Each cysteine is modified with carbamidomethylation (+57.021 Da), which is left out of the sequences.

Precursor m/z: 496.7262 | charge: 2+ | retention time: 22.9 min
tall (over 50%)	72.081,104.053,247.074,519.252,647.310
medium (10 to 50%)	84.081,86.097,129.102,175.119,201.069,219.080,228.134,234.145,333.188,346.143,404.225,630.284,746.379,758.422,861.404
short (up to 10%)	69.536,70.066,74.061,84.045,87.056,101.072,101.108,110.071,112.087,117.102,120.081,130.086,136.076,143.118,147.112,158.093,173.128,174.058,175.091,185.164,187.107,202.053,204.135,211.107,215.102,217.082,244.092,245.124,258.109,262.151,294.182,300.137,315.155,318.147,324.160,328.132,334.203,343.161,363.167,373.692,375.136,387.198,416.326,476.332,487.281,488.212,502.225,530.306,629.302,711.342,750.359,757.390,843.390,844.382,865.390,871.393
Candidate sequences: {"MDVQDAASR": "very strong"}
Precursor mass error: -1.5 ppm
Matched intensity: 79%
Backbone bonds with an ion: 8 of 8
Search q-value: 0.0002
Precursor neutral mass: 991.438 Da
Residues whose order the peaks leave open: none
Fragment matches: 72.081 immonium V, 84.045 immonium Q-NH3, 101.072 immonium Q, 104.053 immonium M, 112.087 immonium R-NH3, 158.093 y1-NH3, 175.119 y1, 187.107 internal-DV-CO, 215.102 internal-DV, 219.080 a2, 228.134 internal-VQ, 244.092 internal-QD, 245.124 y2-NH3, 247.074 b2, 258.109 internal-DAA, 262.151 y2, 315.155 y6-H2O²⁺, 318.147 a3, 324.160 y6²⁺, 328.132 b3-H2O, 333.188 y3, 343.161 internal-DVQ, 346.143 b3, 373.692 y7²⁺, 387.198 y4-NH3, 404.225 y4, 488.212 parent-NH3²⁺, 502.225 y5-NH3, 519.252 y5, 629.302 y6-H2O, 630.284 y6-NH3, 647.310 y6, 746.379 y7, 843.390 y8-H2O, 844.382 y8-NH3, 861.404 y8

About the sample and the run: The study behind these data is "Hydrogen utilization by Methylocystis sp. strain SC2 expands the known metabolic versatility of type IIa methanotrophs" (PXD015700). Sample: Methylocystis hydrogenophila. The sample: strain: SC2; material: cells. For digestion, trypsin was used. Measurements were performed with Q Exactive as the instrument.